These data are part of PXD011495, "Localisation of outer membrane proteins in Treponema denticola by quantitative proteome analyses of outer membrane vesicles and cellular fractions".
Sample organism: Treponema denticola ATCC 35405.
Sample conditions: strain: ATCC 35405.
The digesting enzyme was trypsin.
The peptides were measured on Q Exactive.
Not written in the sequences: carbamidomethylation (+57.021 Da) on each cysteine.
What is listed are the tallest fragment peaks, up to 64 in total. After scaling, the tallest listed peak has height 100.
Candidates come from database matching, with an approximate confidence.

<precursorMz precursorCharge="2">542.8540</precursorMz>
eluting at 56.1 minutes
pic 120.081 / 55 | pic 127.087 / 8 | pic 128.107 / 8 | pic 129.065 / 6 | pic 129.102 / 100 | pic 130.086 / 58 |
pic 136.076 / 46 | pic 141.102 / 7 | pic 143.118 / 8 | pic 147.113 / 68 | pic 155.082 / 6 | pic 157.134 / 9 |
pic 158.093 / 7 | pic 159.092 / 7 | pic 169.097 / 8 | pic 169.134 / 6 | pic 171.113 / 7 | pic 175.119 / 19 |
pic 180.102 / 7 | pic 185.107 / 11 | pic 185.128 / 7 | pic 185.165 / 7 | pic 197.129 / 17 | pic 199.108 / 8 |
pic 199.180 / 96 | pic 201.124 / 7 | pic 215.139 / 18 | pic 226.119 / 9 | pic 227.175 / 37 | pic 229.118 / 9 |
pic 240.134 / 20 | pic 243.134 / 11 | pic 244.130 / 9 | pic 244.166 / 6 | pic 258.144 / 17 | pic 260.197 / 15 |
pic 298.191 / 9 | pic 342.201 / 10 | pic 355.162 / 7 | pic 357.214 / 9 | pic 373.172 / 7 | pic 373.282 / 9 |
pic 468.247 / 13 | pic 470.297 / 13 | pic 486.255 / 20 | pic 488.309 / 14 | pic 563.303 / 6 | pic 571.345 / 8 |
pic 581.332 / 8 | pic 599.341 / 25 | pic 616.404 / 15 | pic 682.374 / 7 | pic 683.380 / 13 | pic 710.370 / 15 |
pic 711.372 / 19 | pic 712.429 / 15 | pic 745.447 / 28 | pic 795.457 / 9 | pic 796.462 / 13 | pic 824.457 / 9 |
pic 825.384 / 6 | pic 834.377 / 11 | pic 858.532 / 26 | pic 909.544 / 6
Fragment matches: 147.113 is y1 +K, 260.197 is y2 +I, 373.282 is y3 +L, 488.309 is y4 +D, 616.404 is y5 +K, 745.447 is y6 +E, 858.532 is y7 +I, 227.175 is b2 +LL, 712.429 is b6, 129.102 is y1-H2O, 130.086 is y1-NH3, 470.297 is y4-H2O, 199.180 is a2, 342.201 is int DLI, 355.162 is int EKD-H2O, 357.214 is int KDL, 373.172 is int EKD, 486.255 is int IEKD
Peptide matches:
- LLIEKDLIK (high)
Elemental formula: C51H93N11O14
Backbone bonds with an ion: 7 of 8
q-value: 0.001
From protein: Transcriptional regulator, putative (TDE_0874, Q73PC5)
Stretches of unproven order: none